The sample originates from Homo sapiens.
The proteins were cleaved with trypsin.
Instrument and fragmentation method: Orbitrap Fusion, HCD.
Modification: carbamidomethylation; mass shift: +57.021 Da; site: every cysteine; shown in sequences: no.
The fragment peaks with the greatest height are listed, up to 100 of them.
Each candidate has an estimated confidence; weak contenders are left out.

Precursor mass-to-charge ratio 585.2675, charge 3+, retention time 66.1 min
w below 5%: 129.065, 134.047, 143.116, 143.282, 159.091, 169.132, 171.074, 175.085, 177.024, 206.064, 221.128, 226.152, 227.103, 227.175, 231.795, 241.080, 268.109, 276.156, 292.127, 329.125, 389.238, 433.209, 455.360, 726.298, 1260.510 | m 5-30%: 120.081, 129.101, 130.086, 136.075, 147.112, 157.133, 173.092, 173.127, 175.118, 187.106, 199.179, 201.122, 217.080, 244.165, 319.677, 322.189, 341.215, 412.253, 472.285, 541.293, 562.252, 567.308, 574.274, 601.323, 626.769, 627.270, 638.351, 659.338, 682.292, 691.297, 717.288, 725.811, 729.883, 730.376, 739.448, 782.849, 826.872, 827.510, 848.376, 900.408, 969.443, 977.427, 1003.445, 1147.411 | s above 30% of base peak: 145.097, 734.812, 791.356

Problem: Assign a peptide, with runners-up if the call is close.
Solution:
1. TALSEEEEEEREFR - near certain, 99%

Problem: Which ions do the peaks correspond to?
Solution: [(120.081, "imm(F)"), (145.097, "a2"), (173.092, "b2"), (173.127, "int(LS-CO)"), (175.118, "y1"), (201.122, "int(LS)"), (217.080, "int(SE)"), (322.189, "y2"), (433.209, "y6(2+)"), (562.252, "y8(2+)"), (626.769, "y9(2+)"), (627.270, "y9(2+)+i"), (682.292, "y10-H2O(2+)"), (691.297, "y10(2+)"), (725.811, "y11-H2O(2+)"), (726.298, "y11-NH3(2+)"), (734.812, "y11(2+)"), (782.849, "y12-NH3(2+)"), (791.356, "y12(2+)"), (826.872, "y13(2+)"), (848.376, "y6-NH3"), (977.427, "y7-NH3")]

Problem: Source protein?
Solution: Midasin (MDN1, Q9NU22), residues 3562 to 3575.

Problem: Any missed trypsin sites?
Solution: 1 altogether: after R11.

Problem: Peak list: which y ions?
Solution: y1, y2, y6, y8, y9, y10, y11, y12 and y13.